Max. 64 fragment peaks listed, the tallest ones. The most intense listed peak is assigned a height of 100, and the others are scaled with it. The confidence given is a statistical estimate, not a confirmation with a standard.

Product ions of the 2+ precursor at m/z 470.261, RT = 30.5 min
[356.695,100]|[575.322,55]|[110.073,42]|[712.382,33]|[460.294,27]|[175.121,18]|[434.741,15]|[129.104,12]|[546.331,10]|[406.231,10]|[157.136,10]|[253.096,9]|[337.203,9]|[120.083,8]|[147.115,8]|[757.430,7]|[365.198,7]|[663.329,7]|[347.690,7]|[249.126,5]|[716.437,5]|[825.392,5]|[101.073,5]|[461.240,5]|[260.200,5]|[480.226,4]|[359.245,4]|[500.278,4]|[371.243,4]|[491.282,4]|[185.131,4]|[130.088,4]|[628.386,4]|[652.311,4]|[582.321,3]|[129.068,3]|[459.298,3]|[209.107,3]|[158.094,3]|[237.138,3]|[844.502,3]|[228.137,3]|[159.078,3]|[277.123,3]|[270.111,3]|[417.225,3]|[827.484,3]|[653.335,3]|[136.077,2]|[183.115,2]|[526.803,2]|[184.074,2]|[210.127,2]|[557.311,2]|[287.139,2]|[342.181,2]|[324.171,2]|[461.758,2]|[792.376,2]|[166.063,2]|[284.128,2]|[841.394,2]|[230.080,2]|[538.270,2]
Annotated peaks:
m/z 101.073: a2
m/z 110.073: H immonium
m/z 129.068: b2
m/z 157.136: internal AI-CO
m/z 158.094: y1-NH3
m/z 175.121: y1
m/z 185.131: internal AI
m/z 210.127: b3-H2O
m/z 228.137: b3
m/z 237.138: internal VH
m/z 253.096: internal HD
m/z 337.203: a4
m/z 347.690: y6-H2O²⁺
m/z 356.695: y6²⁺
m/z 359.245: y3
m/z 365.198: b4
m/z 406.231: y7²⁺
m/z 434.741: y8²⁺
m/z 460.294: y4
m/z 480.226: b5
m/z 557.311: y5-H2O
m/z 575.322: y5
m/z 652.311: b7
m/z 712.382: y6
Rank 1: AGVHDTAIR, secure
Modifications: none
Formula: C39H66N14O13
Explained intensity: 71%
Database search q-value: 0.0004
Protein match: UDP-N-acetylmuramoylalanine--D-glutamate ligase (murD, A0ABP2AZR2)
Position in protein: 292-300
Organism: Leuconostoc gasicomitatum
Order not fixed by the main ion series: none

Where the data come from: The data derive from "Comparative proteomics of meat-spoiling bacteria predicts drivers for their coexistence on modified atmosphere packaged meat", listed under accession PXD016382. The sample: material: bacterial cells; medium: meat simulation medium; time: exponential growth phase. The digesting enzyme was trypsin. The fragmentation method was HCD, and the measurements were made on Q Exactive HF-X.